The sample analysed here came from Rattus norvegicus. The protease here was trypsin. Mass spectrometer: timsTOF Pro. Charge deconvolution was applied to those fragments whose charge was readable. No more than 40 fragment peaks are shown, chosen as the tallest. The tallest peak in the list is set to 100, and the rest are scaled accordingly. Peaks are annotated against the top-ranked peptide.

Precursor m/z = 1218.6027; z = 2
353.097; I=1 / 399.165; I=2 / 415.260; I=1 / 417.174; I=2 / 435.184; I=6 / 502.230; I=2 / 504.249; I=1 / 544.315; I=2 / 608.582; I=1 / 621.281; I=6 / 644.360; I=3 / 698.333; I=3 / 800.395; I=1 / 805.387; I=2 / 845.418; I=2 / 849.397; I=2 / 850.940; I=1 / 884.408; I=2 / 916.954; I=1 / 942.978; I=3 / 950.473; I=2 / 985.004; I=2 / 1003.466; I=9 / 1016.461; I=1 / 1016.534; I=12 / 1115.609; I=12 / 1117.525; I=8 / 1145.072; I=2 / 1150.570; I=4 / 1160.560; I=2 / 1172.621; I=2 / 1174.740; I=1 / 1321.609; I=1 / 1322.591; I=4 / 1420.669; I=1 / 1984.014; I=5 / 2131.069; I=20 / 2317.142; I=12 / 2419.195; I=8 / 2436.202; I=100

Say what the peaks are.
y3 +EWT 435.184
y5 +SV 621.281
y7 +DI 849.397
y9 +PG 1003.466
y10 +N 1117.525
y12 +GF 1321.609
y13 +V 1420.669
b6 644.360
b9 +C(cam)LV 1016.534
b10 +V 1115.609
b11 +G 1172.621
b20 2131.069
b21 +W 2317.142
y3-H2O 417.174
b18-H2O++ 942.978
b19-H2O 1984.014
b21-NH3++ 1150.570
prec 2436.202
internal-SVEW 502.230

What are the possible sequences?
KDVSLTC(cam)LVVGFNPGDISVEWT, 99%

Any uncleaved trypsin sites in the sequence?
Missed sites: 1, after K1.

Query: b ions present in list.
b6, b9, b10, b11, b20 and b21.

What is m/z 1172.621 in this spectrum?
The m/z 1172.621 peak is b11, meaning the first 11 residues (KDVSLTCLVVG), charge 1+.

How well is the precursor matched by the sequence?
We calculate m/z 1218.6094, so the error is -5.5 ppm.